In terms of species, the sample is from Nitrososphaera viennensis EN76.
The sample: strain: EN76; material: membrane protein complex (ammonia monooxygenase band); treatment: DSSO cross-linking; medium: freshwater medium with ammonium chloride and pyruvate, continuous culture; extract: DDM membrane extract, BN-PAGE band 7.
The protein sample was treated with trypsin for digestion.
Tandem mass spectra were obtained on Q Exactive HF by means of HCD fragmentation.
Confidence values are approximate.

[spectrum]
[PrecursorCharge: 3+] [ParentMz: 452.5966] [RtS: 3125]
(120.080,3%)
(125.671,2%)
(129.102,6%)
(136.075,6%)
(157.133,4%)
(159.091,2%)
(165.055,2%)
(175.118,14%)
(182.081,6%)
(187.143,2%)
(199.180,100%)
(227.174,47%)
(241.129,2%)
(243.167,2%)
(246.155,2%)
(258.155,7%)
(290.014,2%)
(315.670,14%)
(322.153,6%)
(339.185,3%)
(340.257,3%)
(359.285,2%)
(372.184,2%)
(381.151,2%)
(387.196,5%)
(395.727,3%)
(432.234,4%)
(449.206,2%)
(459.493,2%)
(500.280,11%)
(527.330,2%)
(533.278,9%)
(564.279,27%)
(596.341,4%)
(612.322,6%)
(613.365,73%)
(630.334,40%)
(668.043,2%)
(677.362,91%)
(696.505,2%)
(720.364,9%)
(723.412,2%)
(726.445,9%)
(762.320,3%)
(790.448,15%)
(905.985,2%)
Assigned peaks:
175.118	y1
246.155	y2
432.234	y3
533.278	y4
630.334	y5
315.670	y5++
613.365	b6
726.445	b7
612.322	y5-H2O
596.341	b6-NH3
372.184	internal-GTVN
159.091	W immonium
Putative peptide: IKGTVNIPTWAR
Conf.: secure
Error: -3.1 ppm
Intensity explained: 31%
Bonds covered: 6 of 11
Protein match: Large ribosomal subunit protein uL30 (rpl30p, A0A060HK13)
Protein positions: 13-24